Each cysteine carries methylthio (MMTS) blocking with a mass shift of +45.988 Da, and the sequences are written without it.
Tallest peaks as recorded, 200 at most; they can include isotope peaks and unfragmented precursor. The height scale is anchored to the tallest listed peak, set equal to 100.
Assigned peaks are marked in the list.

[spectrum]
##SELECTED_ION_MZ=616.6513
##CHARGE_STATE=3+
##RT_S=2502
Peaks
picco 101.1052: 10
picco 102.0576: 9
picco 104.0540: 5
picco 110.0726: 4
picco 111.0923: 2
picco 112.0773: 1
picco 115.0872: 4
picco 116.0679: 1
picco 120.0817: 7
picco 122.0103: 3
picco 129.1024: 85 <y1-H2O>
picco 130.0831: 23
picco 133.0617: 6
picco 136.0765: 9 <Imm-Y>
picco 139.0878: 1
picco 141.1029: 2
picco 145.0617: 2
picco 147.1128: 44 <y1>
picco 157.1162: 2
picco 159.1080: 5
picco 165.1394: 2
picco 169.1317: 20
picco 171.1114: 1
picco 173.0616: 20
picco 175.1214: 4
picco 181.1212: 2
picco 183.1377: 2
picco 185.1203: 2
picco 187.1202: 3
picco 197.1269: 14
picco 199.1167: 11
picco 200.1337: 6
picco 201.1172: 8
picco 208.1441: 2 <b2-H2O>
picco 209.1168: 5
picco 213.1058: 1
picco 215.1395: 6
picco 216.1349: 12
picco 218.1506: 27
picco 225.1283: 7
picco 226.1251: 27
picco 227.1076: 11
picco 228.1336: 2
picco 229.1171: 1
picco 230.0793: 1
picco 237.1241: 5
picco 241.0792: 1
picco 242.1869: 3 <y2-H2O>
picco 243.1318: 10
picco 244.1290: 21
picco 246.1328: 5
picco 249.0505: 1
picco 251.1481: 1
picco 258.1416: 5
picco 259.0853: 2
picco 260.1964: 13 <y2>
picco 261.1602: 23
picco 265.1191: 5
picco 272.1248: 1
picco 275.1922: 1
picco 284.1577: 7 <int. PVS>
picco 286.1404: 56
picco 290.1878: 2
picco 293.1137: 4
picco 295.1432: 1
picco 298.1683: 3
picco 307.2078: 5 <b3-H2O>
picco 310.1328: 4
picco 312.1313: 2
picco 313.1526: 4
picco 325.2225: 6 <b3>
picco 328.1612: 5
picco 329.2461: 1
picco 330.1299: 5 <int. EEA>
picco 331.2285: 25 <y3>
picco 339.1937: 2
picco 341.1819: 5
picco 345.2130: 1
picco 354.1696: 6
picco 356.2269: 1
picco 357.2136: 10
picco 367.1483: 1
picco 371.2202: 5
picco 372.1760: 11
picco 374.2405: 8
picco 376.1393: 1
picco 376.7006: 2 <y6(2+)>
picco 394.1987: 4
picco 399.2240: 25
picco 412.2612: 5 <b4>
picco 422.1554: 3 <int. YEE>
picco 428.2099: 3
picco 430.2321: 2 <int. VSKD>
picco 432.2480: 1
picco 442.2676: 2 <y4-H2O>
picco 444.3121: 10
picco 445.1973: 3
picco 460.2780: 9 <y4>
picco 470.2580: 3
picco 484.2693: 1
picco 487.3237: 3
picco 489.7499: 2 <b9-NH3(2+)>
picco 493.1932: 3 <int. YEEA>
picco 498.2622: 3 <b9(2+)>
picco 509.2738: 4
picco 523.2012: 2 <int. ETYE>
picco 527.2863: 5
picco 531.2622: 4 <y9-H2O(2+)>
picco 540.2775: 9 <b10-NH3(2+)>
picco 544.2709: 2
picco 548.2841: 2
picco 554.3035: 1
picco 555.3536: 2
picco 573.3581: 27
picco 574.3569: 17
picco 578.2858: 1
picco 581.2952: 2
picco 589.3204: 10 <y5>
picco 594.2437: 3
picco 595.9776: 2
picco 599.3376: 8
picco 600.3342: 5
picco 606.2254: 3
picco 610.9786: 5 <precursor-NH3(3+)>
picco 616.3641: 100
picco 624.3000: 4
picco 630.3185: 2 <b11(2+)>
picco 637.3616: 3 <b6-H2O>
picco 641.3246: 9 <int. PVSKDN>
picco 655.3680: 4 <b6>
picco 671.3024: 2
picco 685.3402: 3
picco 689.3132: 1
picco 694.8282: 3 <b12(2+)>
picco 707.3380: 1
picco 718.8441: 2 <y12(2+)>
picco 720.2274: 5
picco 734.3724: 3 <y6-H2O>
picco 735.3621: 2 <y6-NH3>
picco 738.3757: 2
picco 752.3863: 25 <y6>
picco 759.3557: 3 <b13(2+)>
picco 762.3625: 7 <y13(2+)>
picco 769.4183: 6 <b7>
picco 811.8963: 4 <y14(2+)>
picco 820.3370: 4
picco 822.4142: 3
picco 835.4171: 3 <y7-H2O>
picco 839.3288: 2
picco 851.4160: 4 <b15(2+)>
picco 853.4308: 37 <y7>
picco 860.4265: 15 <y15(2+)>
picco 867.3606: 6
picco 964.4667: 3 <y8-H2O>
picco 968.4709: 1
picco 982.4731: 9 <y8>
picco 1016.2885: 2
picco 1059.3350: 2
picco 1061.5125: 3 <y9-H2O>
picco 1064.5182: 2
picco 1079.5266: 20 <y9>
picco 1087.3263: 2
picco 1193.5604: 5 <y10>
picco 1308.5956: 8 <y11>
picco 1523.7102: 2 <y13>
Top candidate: KPVSKDNPETYEEALK (0.99)
Calculated monoisotopic mass: 1846.9313 Da | Mass error: +0.4 ppm | Share of listed intensity explained: 37% | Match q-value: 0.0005

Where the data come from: The biological source of the sample is Solanum tuberosum. Sample conditions: material: tuber tissue. Proteins were digested with trypsin. Acquired on Q Exactive.